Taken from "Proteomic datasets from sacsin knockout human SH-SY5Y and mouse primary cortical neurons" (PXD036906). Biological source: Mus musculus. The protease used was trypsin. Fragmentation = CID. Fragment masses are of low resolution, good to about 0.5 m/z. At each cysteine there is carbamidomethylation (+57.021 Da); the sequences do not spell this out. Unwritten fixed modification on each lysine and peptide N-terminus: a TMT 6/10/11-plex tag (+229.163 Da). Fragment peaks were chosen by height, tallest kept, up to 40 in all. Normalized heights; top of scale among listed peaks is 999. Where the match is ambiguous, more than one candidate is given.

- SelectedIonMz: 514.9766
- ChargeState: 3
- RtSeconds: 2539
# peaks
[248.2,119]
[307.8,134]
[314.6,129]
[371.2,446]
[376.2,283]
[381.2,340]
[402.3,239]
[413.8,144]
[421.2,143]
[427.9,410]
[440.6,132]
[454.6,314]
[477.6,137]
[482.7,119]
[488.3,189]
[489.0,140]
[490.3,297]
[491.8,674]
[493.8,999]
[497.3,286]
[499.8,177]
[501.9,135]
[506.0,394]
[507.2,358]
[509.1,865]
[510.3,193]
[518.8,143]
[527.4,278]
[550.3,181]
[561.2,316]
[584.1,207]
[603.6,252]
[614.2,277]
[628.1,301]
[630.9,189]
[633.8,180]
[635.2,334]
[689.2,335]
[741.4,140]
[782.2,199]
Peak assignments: 376.2 -> y1+, 490.3 -> y2+, 561.2 -> y3+, 689.2 -> y4+, 628.1 -> b3+, 314.6 -> b3++, 741.4 -> b4+, 371.2 -> b4++, 427.9 -> b5++, 491.8 -> b6++, 527.4 -> b7++, 584.1 -> b8++, 482.7 -> b6-H2O++, 509.1 -> precursor-H2O+++
First choice: NFHLIQANK (high)
Molecular formula: C65[13C]8H117N17[15N]2O17; Mass error: -0.3 ppm; Explained intensity: 43%; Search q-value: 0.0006; Species: Mus musculus